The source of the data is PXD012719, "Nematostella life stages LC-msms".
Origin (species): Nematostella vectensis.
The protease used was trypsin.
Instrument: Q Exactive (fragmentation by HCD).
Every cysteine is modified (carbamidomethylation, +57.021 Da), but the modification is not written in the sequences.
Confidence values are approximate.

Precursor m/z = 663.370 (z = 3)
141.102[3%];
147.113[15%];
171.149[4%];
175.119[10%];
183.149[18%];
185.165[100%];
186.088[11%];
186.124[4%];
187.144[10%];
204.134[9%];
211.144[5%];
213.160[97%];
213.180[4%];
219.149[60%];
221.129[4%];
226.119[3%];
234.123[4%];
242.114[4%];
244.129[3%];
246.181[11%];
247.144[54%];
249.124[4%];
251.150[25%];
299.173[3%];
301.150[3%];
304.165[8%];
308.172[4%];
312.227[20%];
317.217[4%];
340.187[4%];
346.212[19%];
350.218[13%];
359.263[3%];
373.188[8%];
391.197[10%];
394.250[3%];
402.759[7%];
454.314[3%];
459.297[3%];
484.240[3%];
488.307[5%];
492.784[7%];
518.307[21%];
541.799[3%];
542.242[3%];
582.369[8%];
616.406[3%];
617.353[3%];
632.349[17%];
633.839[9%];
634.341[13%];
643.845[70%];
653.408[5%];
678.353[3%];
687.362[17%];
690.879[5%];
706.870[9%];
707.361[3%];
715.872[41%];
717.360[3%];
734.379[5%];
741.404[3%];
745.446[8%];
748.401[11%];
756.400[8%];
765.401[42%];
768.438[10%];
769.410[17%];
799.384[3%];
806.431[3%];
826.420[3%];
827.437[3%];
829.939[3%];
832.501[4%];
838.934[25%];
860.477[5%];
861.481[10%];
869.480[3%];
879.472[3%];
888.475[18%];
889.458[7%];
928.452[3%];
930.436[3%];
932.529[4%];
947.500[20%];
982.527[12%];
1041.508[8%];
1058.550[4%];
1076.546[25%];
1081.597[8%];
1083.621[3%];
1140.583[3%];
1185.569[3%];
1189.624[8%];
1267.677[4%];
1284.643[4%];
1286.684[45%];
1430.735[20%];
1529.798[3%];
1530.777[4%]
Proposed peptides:
- IVVFVGSPIESDEKEIVK 99%
PTMs: none; Monoisotopic mass: 1987.0878 Da; Intensity explained: 69%; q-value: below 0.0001; From protein: 26S proteasome non-ATPase regulatory subunit 4 (NEMVEDRAFT_v1g236108, A7SYY2); Species: Nematostella vectensis; Precursor neutral mass: 1987.088 Da; Order not fixed by the main ion series: I1-V2
What each peak is:
  147.113 y1
  246.181 y2
  359.263 y3
  488.307 y4
  616.406 y5
  745.446 y6
  860.477 y7
  947.500 y8
  1076.546 y9
  1189.624 y10
  1286.684 y11
  643.845 y11++
  687.362 y12++
  1430.735 y13
  715.872 y13++
  1529.798 y14
  765.401 y14++
  838.934 y15++
  888.475 y16++
  213.160 b2
  312.227 b3
  459.297 b4
  678.353 y12-H2O++
  706.870 y13-H2O++
  707.361 y13-NH3++
  756.400 y14-H2O++
  829.939 y15-H2O++
  879.472 y16-H2O++
  185.165 a2
  183.149 PI-CO internal
  211.144 PI internal
  219.149 VF-CO internal
  226.119 VGS-H2O internal
  242.114 GSP internal
  244.129 VGS internal
  247.144 VF internal
  304.165 FVG internal
  340.187 PIE internal
  346.212 VVF internal
  391.197 FVGS internal
  542.242 PIESD internal